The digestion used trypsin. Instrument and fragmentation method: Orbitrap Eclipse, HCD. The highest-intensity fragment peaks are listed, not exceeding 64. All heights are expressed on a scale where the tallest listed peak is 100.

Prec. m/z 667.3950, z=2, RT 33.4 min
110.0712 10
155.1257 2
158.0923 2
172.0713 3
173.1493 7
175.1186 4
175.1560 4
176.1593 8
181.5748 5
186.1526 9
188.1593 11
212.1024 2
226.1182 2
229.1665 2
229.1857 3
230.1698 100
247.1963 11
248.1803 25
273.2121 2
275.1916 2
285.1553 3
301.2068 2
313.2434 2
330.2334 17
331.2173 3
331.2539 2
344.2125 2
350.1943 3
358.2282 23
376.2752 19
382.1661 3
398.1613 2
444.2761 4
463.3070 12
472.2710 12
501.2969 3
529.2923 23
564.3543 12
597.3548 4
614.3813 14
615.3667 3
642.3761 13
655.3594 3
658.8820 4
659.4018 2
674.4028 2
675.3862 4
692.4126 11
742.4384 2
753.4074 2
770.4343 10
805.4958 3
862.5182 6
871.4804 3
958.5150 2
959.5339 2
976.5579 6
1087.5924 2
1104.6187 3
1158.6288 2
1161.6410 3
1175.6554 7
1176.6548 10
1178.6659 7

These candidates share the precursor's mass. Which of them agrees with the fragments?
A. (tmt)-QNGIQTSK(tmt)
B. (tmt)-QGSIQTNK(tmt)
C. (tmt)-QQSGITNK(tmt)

Which one? A, (tmt)-QNGIQTSK(tmt).

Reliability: 0.99
Annotated peaks:
230.17	whole tag
358.23	b1
529.29	b3
376.28	y1
330.23	a1
614.38	a4
642.38	b4
472.27	b2
564.35	y3
463.31	y2
692.41	y4
770.43	b5
976.56	y7
862.52	y6
444.28	a2
658.88	p-NH3++
675.39	y4-NH3
285.16	NGI internal
805.50	y5
871.48	b6
501.30	a3
674.40	y4-H2O
742.44	a5
959.53	y7-NH3
753.41	b5-NH3
958.52	b7